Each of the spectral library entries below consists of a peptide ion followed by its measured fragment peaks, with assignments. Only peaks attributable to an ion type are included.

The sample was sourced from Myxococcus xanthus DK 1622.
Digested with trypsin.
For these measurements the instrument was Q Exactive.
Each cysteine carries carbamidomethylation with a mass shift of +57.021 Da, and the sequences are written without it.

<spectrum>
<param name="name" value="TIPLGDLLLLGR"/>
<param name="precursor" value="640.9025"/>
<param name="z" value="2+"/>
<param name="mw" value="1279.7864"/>
<peak_mz>143.118 171.112 175.119 183.149 187.144 211.144 215.139 229.120 232.141 268.167 286.139 345.224 383.193 458.309 496.277 533.835 571.394 609.363 684.478 799.508 856.525 969.610 1066.663</peak_mz>
<y>48 18 104 855 999 362 158 15 109 80 23 86 183 145 55 570 189 42 182 79 919 337 615</y>
<annotation>"int LG-CO" "int LG" "y1" "int IP-CO" "a2" "int IP" "b2" "int DL" "y2" "int PLG" "int LGD" "y3" "int PLGD" "y4" "int PLGDL" "y10(2+)" "y5" "int PLGDLL" "y6" "y7" "y8" "y9" "y10"</annotation>
</spectrum>
Probability: 99%

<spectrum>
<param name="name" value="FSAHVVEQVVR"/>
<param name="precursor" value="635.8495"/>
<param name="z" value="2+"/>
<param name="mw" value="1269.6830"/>
<peak_mz>101.072 110.072 120.081 175.119 207.113 217.097 235.108 288.134 296.134 308.170 395.204 415.209 443.204 483.280 501.316 514.277 518.797 542.272 562.313 630.355 729.425 828.493 965.552 1036.587</peak_mz>
<y>119 975 265 619 106 153 374 64 101 82 63 298 313 528 117 166 137 214 182 323 999 863 153 65</y>
<annotation>"Q immonium" "H immonium" "F immonium" "y1" "a2" "b2-H2O" "b2" "b3-H2O" "int SAH" "int AHV" "int SAHV" "a4" "b4" "y8(2+)" "y4" "a5" "y9(2+)" "b5" "y10(2+)" "y5" "y6" "y7" "y8" "y9"</annotation>
</spectrum>
Probability: 99%

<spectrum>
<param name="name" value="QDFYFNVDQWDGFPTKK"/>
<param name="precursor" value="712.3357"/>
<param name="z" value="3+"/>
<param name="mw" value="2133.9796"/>
<peak_mz>147.113 159.092 186.124 214.119 216.097 226.083 227.066 244.093 262.119 275.208 283.144 311.140 327.202 373.150 374.133 391.161 425.182 455.297 473.309 536.214 537.200 554.222 611.295 677.401 683.282 791.389 792.424 797.322 798.313 896.398 978.502 1011.413 1089.534 1106.568 1221.589</peak_mz>
<y>215 599 216 148 119 225 200 419 390 151 360 207 466 132 128 226 128 134 999 194 170 118 147 547 133 213 593 278 199 123 458 133 205 143 421</y>
<annotation>"y1" "W immonium" "int NV-CO" "int NV" "a2" "b2-H2O" "b2-NH3" "b2" "int FN" "y2" "int FY-CO" "int FY" "int PTK" "b3-H2O" "b3-NH3" "b3" "int YFN" "y4-H2O" "y4" "b4-H2O" "b4-NH3" "b4" "y10(2+)" "y6" "b5-H2O" "y13(2+)" "y7" "b6-H2O" "b6-NH3" "b7-H2O" "y8" "b8-H2O" "y9-NH3" "y9" "y10"</annotation>
</spectrum>
Probability: 99%

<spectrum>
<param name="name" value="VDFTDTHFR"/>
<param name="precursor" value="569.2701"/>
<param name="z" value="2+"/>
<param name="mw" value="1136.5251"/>
<peak_mz>110.072 112.087 120.081 158.093 175.119 187.108 215.103 322.186 388.688 459.245 462.225 519.736 560.295 675.322 776.368 923.435 1038.470</peak_mz>
<y>253 57 999 60 420 205 260 65 74 95 117 32 237 247 306 216 159</y>
<annotation>"H immonium" "R-NH3 immonium" "F immonium" "y1-NH3" "y1" "a2" "b2" "y2" "y6(2+)" "y3" "y7(2+)" "y8(2+)" "y4" "y5" "y6" "y7" "y8"</annotation>
</spectrum>
Probability: 99%